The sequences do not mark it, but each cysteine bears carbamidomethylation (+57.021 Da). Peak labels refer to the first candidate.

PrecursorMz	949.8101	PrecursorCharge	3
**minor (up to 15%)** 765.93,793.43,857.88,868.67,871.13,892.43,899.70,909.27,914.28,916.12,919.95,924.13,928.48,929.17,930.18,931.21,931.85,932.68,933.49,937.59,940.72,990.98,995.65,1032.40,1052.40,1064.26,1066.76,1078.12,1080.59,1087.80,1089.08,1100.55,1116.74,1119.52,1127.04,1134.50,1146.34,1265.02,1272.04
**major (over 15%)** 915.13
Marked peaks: none made
Top hit: no reliable match
Neutral mass: 2846.408 Da

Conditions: The sample under study is from Mus musculus. Instrument used: LTQ Orbitrap Elite. MS2 resolution: low (0.5 m/z tolerance).